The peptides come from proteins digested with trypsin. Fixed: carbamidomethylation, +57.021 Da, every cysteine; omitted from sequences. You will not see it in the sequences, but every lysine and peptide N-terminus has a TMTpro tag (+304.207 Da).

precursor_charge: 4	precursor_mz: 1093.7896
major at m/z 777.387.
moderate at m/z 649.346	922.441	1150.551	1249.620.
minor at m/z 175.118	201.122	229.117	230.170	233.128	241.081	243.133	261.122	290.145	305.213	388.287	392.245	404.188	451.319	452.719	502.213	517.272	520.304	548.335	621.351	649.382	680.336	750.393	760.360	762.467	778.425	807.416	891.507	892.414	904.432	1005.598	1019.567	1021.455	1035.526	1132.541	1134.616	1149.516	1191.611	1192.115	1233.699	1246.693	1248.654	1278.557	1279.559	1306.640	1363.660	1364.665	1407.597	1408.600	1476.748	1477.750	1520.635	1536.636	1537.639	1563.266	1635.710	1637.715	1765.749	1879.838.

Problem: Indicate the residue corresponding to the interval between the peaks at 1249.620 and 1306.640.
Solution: A gap of 57.020 fits glycine (G), residue mass 57.021.

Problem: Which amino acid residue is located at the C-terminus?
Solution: Arginine [R].

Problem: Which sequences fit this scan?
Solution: SQETGDLDVGGLQETDKIIEVEEEQEDPYLNDR (very strong, 99%)

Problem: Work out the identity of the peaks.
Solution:
175.118	y1 +R
290.145	y2 +D
404.188	y3 +N
517.272	y4 +L
680.336	y5 +Y
777.387	y6 +P
892.414	y7 +D
1021.455	y8 +E
1149.516	y9 +Q
1278.557	y10 +E
1407.597	y11 +E
1536.636	y12 +E
1635.710	y13 +V
392.245	b1 +S
520.304	b2 +Q
649.346	b3 +E
750.393	b4 +T
807.416	b5 +G
922.441	b6 +D
1035.526	b7 +L
1150.551	b8 +D
1249.620	b9 +V
1306.640	b10 +G
1363.660	b11 +G
1476.748	b12 +L
1191.611	b17(2+)
760.360	y6-NH3
904.432	b6-H2O
1132.541	b8-H2O
621.351	a3
201.122	int. DL-CO
229.117	int. DL
233.128	int. PY-CO
243.133	int. IE
261.122	int. PY
548.335	int. DK
649.382	int. TDK
762.467	int. TDKI
778.425	int. ETDK
305.213	intact tag
1192.115	b17(2+) 13C
1364.665	b11 13C
1408.600	y11 13C
1477.750	b12 13C
1537.639	y12 13C

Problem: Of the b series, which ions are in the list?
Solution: b1, b2, b3, b4, b5, b6, b7, b8, b9, b10, b11, b12 and b17.

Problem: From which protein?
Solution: Fibulin-1 (FBLN1, P23142), residues 147 to 179.